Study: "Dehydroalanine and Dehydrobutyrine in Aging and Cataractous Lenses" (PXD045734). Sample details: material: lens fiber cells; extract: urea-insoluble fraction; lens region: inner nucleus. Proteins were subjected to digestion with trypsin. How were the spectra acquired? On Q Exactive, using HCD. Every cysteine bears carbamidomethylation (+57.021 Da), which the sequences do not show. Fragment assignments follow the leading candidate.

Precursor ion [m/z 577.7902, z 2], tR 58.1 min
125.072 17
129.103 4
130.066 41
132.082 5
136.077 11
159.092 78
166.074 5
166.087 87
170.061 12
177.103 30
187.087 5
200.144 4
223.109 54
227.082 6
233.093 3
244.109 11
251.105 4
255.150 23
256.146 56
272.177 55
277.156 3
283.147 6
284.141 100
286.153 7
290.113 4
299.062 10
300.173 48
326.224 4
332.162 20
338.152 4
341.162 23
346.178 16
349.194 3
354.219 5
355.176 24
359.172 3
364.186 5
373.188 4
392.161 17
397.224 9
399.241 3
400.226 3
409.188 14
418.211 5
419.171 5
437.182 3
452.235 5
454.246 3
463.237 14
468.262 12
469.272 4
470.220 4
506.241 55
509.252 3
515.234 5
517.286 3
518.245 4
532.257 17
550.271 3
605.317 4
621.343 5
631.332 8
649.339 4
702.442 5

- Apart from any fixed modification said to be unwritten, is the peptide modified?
  None to report.

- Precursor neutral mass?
  1153.566 Da, the result of (m/z minus 1.00728) times 2.

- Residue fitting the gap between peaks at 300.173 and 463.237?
  They sit 163.064 apart, and that matches tyrosine (Y) (residue mass 163.063).

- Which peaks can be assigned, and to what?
  166.087: y(1), 223.109: y(2), 409.188: y(3), 506.241: y(4), 605.317: y(5), 300.173: b(2), 463.237: b(3), 550.271: b(4), 649.339: b(5), 532.257: b(4)-H2O, 631.332: b(5)-H2O, 272.177: a(2), 621.343: a(5), 233.093: internal YS-H2O, 244.109: internal WG, 251.105: internal YS, 256.146: internal PW-CO, 277.156: internal LY, 284.141: internal PW, 341.162: internal PWG, 346.178: internal LYS-H2O, 364.186: internal LYS, 136.077: Y immonium, 159.092: W immonium

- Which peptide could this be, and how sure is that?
  WLYSVPWGF, probability 99%

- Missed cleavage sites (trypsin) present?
  Missed cleavages: none.

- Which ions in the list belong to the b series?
  b2, b3, b4 and b5.

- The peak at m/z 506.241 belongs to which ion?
  You are looking at y(4) at m/z 506.241, which corresponds to the last 4 residues (PWGF), charge 1+.

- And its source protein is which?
  Lactase-like protein (LCTL, Q6UWM7), residues 383 to 391.